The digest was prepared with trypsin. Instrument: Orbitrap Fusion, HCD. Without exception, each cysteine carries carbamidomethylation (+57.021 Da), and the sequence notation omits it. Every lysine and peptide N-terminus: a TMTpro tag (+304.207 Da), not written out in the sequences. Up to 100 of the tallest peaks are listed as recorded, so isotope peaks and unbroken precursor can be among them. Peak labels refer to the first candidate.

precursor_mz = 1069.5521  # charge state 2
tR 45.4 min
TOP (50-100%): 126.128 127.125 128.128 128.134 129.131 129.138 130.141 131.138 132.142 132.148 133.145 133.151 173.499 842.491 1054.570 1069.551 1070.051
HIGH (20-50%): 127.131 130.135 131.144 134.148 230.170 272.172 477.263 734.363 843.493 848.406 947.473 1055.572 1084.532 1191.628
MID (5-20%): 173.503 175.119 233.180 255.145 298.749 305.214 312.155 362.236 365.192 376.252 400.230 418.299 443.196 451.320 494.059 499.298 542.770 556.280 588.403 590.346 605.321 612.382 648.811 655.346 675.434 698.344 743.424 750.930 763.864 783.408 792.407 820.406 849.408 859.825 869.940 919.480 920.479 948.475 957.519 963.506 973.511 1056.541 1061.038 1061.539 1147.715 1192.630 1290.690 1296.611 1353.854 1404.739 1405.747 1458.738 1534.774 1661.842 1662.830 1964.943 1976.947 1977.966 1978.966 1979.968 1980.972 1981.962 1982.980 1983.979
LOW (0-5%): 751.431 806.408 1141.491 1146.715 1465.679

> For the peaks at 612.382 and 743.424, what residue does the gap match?
Between the peaks lies a gap of 131.042, matching methionine (M), for which the residue mass is 131.040.

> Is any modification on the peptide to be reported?
Negative.

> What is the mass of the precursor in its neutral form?
2137.090 Da, obtained as 2 × (m/z − 1.00728).

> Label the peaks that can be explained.
ion	m/z
p++	1069.551
y9	1054.570
y7	842.491
tag reporter	128.134
tag reporter	132.148
tag reporter	129.131
tag reporter	129.138
tag reporter	127.125
tag reporter	126.128
tag reporter	128.128
tag reporter	133.151
tag reporter	130.141
p++ iso1	1070.051
tag reporter	133.145
tag reporter	131.138
tag reporter	132.142
b5	848.406
tag reporter	130.135
tag reporter	127.131
tag reporter	131.144
b6	947.473
tag reporter	134.148
b2	477.263
y10	1191.628
y9 iso1	1055.572
b7	1084.532
b4	734.363
y2	272.172
y7 iso1	843.493
p-NH3++	1061.038
b12++	820.406
a6	919.480
y2-NH3	255.145
intact tag	305.214
b11++	763.864
y10 iso1	1192.630
b9++	648.811
y5	612.382
y3	400.230
b1	362.236
b10++	698.344
int. PDV	312.155
y14	1661.842
int. PDVML	556.280
y12	1404.739
y6	743.424
y11	1290.690
b6 iso1	948.475
y8	957.519
b9	1296.611
a6 iso1	920.479
int. PDVM	443.196
p-NH3++ iso1	1061.539
y1	175.119
b3	605.321
y4	499.298
a7	1056.541
int. PDVMLV	655.346
b5 iso1	849.408
b13++	869.940
y12 iso1	1405.747

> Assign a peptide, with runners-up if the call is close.
GDQENVHPDVMLVQPR [99%]